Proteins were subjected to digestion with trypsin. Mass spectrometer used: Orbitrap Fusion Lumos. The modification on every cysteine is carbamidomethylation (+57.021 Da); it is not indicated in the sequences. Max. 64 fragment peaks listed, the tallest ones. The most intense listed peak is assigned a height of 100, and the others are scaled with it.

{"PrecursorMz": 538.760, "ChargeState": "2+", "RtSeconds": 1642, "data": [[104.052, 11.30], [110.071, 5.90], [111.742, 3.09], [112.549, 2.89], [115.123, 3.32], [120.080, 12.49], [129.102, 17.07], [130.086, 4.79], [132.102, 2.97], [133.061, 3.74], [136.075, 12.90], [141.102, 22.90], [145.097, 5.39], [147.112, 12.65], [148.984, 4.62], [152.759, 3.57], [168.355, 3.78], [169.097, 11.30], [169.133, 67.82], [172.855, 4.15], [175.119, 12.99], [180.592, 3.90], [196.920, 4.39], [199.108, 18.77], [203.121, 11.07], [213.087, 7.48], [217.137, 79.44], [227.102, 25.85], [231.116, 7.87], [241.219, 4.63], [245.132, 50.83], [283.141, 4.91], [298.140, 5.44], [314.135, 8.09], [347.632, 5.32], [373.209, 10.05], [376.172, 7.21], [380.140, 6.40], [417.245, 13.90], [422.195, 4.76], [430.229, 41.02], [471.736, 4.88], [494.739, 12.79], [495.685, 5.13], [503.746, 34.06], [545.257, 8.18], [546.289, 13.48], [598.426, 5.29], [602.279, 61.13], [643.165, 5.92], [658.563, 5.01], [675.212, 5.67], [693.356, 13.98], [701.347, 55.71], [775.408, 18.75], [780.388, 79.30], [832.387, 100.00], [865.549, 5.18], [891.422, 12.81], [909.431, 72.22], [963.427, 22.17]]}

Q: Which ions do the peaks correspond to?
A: y1 +K at 147.112, y3 +PE at 373.209, y4 +G at 430.229, y5 +D at 545.257, y6 +G at 602.279, y7 +V at 701.347, y8 +M at 832.387, y9 +M at 963.427, b2 +LM at 245.132, b3 +M at 376.172, y1-H2O at 129.102, y1-NH3 at 130.086, a2 at 217.137, int. PE-CO at 199.108, int. MV-CO at 203.121, int. PE at 227.102, int. MV at 231.116, immonium M at 104.052

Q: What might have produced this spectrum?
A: LMMVGDGPEK (0.99)
Another precursor seems to contribute: APESFEIER/2 at m/z 539.26, with b2 at 169.097, y1 at 175.119, b3 at 298.140, y3 at 417.245, y4 at 546.289, y5 at 693.356, y6 at 780.388, y7 at 909.431